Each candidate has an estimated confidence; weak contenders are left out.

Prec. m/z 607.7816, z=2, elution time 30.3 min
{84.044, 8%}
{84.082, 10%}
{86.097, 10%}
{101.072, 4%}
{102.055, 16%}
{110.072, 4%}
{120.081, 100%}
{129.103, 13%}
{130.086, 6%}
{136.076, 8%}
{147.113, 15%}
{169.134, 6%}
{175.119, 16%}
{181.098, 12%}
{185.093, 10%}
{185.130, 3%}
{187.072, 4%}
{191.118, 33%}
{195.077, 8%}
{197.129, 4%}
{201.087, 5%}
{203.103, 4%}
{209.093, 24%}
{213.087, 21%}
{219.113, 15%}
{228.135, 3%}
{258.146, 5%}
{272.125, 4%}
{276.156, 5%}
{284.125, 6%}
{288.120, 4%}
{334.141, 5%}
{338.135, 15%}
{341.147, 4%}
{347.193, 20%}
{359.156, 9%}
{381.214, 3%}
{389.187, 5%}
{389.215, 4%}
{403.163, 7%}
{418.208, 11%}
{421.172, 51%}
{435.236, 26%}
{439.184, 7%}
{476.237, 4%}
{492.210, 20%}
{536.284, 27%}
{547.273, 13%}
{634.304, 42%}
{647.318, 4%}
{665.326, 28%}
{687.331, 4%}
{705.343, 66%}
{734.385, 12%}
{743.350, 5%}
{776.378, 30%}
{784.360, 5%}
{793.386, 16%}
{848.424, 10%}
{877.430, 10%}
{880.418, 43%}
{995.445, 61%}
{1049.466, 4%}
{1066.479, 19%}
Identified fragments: y1 (147.113), y2 (276.156), y3 (347.193), y4 (476.237), y5 (547.273), y6 (634.304), y7 (705.343), y8 (776.378), y9 (877.430), b2 (209.093), b3 (338.135), b4 (439.184), y1-H2O (129.103), y1-NH3 (130.086), y2-H2O (258.146), y7-H2O (687.331), b4-H2O (421.172), b5-H2O (492.210), a1 (84.044), a2 (181.098), internal-AEA (272.125), internal-SAE (288.120), internal-ASAE (359.156), immonium K-NH3 (84.082), immonium Q (101.072), immonium E (102.055)
Matches:
1) [Gln->pyro-Glu]-QPETAASAEAEK: high
Precursor mass error: +2.0 ppm | Share of listed intensity explained: 43% | Source protein: Protein GrpE (grpE, A0A0B7GTD2) | Measured neutral mass: 1213.549 Da | Residues the ladder does not order: Q1-P2

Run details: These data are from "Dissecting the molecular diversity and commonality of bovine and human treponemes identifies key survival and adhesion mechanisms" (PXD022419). Conditions of this sample: organism: Treponema phagedenis; material: cell pellet. Peptides were produced with trypsin as the protease. Tandem mass spectra were obtained on Q Exactive.